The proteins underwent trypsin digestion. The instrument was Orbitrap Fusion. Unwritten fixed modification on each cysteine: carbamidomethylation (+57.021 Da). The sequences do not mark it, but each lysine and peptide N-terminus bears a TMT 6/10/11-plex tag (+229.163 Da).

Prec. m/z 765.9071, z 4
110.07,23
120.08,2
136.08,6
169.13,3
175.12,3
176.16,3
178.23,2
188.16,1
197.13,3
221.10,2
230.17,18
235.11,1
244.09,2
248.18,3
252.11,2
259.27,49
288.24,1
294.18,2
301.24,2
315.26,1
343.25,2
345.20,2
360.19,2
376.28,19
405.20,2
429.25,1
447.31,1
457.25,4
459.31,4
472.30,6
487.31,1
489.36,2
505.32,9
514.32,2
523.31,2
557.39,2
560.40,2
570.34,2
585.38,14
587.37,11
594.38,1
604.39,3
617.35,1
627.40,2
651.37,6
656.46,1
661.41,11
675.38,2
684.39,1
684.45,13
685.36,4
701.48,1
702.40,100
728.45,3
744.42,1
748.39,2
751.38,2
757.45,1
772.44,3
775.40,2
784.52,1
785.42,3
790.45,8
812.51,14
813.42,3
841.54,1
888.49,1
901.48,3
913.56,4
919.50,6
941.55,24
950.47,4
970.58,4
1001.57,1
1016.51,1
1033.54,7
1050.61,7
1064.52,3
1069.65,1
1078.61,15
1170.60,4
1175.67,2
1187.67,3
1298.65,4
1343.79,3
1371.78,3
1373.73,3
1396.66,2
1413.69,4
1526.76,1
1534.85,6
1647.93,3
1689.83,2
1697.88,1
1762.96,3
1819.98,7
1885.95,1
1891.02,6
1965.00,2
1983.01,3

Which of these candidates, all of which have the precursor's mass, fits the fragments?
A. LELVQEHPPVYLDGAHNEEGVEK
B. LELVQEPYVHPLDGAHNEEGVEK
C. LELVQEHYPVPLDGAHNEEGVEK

Choice A (LELVQEHPPVYLDGAHNEEGVEK).

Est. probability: 0.99
Marked peaks: {"y1+": 376.28, "y2+": 505.32, "y3+": 604.39, "y4+": 661.41, "y5+": 790.45, "y6+": 919.50, "y7+": 1033.54, "y8+": 1170.60, "y10+": 1298.65, "y11+": 1413.69, "y12+": 1526.76, "y13+": 1689.83, "y15+": 1885.95, "y16+": 1983.01, "b1+": 343.25, "b2+": 472.30, "b3+": 585.38, "b4+": 684.45, "b5+": 812.51, "b6+": 941.55, "b7+": 1078.61, "b8+": 1175.67, "b10+": 1371.78, "b11+": 1534.85, "b12+": 1647.93, "b13+": 1762.96, "b14+": 1819.98, "b15+": 1891.02, "y2-H2O+": 487.31, "y3-NH3++": 294.18, "y5-H2O+": 772.44, "y6-H2O+": 901.48, "y7-NH3+": 1016.51, "y11-NH3+": 1396.66, "y16-H2O+": 1965.00, "a1+": 315.26, "a3+": 557.39, "a4+": 656.46, "a5+": 784.52, "a6+": 913.56, "a7+": 1050.61, "a10+": 1343.79, "internal-PV-CO": 169.13, "internal-PV": 197.13, "internal-NE": 244.09, "internal-HN": 252.11, "internal-PVY": 360.19, "internal-PPVY": 457.25, "internal-PPVYLD": 685.36, "imm(H)": 110.07, "imm(Y)": 136.08, "cleaved tag": 230.17}